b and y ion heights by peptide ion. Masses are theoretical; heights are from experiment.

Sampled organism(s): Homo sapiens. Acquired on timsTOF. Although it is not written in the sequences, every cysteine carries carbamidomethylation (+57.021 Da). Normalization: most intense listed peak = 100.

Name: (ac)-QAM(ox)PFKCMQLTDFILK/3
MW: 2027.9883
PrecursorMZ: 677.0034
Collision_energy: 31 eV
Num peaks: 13
260.197 39 y2
373.281 77 y3
520.349 35 y4
526.722 100 b8(2+)
554.807 32 y9(2+)
590.751 90 b9(2+)
635.376 43 y5
736.424 44 y6
772.404 49 y12(2+)
849.508 22 y7
977.567 96 y8
1108.607 22 y9
1268.638 37 y10

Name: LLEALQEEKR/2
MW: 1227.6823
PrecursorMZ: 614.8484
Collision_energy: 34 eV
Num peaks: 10
227.175 100 b2
356.218 72 b3
427.255 42 b4
432.257 58 y3
561.299 67 y4
689.358 34 y5
802.442 86 y6
873.479 31 y7
1002.521 45 y8
1115.605 29 y9

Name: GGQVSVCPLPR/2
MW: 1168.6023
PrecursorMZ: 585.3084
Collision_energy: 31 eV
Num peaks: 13
243.109 26 b3
272.172 20 y2
342.177 16 b4
429.209 33 b5
482.309 10 y4
528.278 37 b6
642.339 34 y5
688.308 19 b7
741.408 19 y6
785.361 21 b8
828.440 100 y7
927.508 36 y8
1055.567 14 y9

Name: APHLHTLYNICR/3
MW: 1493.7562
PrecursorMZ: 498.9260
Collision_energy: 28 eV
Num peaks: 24
278.653 65 b5(2+)
306.156 36 b3
329.177 60 b6(2+)
335.150 25 y2
385.719 67 b7(2+)
419.240 21 b4
448.234 34 y3
470.239 63 y7(2+)
524.272 40 b9(2+)
538.769 49 y8(2+)
556.299 21 b5
562.277 89 y4
595.311 41 y9(2+)
657.347 56 b6
663.840 53 y10(2+)
712.367 93 y11(2+)
725.340 100 y5
770.431 25 b7
838.424 37 y6
933.494 16 b8
939.472 36 y7
1047.537 15 b9
1076.531 16 y8
1189.615 19 y9

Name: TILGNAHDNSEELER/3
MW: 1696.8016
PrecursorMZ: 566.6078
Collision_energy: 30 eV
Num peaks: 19
304.162 6 y2
328.223 12 b3
417.246 15 y3
546.288 20 y4
564.749 25 y9(2+)
600.268 21 y10(2+)
657.289 29 y11(2+)
675.331 9 y5
685.800 100 y12(2+)
707.383 17 b7
742.342 91 y13(2+)
762.352 27 b14(2+)
762.363 22 y6
798.884 12 y14(2+)
876.406 14 y7
936.453 12 b9
991.433 52 y8
1128.492 9 y9
1199.529 8 y10

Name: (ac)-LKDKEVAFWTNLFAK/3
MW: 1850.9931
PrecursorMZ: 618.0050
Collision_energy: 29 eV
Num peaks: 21
296.676 100 y5(2+)
365.218 44 y3
378.219 79 b6(2+)
413.737 27 b7(2+)
440.240 39 y7(2+)
478.302 18 y4
487.271 81 b8(2+)
513.774 35 y8(2+)
592.345 52 y5
656.361 35 b5
687.856 88 b11(2+)
693.393 84 y6
755.430 27 b6
784.909 33 y13(2+)
826.467 53 b7
848.956 60 y14(2+)
879.472 59 y7
973.535 24 b8
1026.541 28 y8
1097.578 41 y9
1325.689 30 y11

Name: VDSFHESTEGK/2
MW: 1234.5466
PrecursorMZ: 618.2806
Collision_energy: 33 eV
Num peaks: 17
215.103 17 b2
302.135 19 b3
333.177 12 y3
434.225 17 y4
449.203 15 b4
521.257 24 y5
586.262 14 b5
650.299 52 y6
715.305 20 b6
787.358 100 y7
802.337 23 b7
903.384 14 b8
934.427 17 y8
1021.458 27 y9
1032.427 12 b9
1089.448 9 b10
1136.485 13 y10